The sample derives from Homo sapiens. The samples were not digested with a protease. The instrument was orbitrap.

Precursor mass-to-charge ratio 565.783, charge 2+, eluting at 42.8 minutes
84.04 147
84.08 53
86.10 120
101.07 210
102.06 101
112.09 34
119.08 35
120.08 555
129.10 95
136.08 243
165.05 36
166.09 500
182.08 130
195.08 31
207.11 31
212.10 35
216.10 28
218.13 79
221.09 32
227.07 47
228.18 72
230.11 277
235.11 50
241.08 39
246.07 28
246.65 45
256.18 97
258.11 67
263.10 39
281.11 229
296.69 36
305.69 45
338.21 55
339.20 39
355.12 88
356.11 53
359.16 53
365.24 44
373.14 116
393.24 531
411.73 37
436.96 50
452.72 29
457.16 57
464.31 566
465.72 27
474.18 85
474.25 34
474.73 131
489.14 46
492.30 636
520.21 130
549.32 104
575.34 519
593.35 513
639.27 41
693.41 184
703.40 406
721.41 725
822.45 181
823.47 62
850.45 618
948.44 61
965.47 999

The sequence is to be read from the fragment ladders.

The precursor at m/z 565.783, charge 2+, has a neutral mass of 1129.551 Da.

Reading from the C-terminal end, the y series starts at water plus a proton (19.018):
y1 166.09: +147.07 = F
y2 281.11: +115.02 = D
y? 639.27: +358.16 = an unread stretch
Mass difference, last y ion to MH+: 491.29 = an unread stretch

For the b series, read from the N-terminus and start from a proton (1.007):
b2 256.18: +255.17 = possibly R + V
b3 393.24: +137.06 = H
b4 492.30: +99.06 = V
b5 593.35: +101.05 = T
b6 721.41: +128.06 = Q
b7 850.45: +129.04 = E
b8 965.47: +115.02 = D
The whole peptide (MH+ - H2O) lies 147.08 above the last b ion, matching F

These singly charged ions give only part of the sequence: [255.17 Da]HVTQEDF.

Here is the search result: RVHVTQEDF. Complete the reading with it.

- RV: calculated 255.170, observed 255.17
Its calculated mass is 1129.552 Da, and the precursor gives 1129.551.

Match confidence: secure
Ion assignments:
166.09  y1
281.11  y2
639.27  y5
256.18  b2
393.24  b3
492.30  b4
246.65  b4++
593.35  b5
721.41  b6
850.45  b7
965.47  b8
263.10  y2-H2O
520.21  y4-H2O
575.34  b5-H2O
703.40  b6-H2O
948.44  b8-NH3
474.73  b8-NH3++
228.18  a2
365.24  a3
464.31  a4
693.41  a6
212.10  int TQ-H2O
230.11  int TQ
258.11  int QE
355.12  int QED-H2O
359.16  int TQE
373.14  int QED
474.18  int TQED
84.04  E-H2O immonium
101.07  Q immonium
102.06  E immonium
112.09  R-NH3 immonium
120.08  F immonium